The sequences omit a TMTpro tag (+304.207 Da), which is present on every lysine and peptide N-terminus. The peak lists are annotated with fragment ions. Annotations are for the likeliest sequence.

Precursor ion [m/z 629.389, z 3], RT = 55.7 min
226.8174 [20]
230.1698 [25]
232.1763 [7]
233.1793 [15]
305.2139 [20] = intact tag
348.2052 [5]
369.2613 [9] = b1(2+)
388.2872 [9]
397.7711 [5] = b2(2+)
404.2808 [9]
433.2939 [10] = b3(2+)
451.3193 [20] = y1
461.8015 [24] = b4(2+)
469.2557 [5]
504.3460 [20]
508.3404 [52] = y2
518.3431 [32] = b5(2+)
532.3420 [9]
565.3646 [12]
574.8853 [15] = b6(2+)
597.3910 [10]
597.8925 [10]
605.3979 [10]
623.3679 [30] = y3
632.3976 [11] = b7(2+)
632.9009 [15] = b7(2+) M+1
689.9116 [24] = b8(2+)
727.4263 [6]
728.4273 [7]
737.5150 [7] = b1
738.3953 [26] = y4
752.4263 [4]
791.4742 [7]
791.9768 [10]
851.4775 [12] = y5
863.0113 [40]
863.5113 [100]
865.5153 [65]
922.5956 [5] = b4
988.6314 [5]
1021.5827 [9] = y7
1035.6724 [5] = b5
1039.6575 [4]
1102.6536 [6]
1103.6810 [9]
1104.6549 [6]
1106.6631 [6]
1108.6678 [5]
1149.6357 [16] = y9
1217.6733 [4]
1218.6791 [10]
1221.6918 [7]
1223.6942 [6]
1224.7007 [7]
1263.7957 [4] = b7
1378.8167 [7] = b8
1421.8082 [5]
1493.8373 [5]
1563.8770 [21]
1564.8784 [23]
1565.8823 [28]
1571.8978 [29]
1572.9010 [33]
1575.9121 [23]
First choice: KGAGLLDDGK
Assignment confidence: very strong
Close rivals: -
Modified residues: only the fixed ones
Monoisotopic mass: 1885.1454 Da
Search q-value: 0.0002
Protein match: Probable transcriptional regulatory protein Bd1964 (Bd1964, P62033)
Protein positions: 68-77
Taxon: Bdellovibrio bacteriovorus
Neutral mass: 1885.145 Da
Order not fixed by the main ion series: none

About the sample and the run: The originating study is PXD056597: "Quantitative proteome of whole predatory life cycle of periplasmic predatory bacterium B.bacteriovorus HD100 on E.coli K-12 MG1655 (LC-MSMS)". organism=Bdellovibrio bacteriovorus HD100. Digestion was done with trypsin. Acquisition instrument: Orbitrap Fusion Lumos.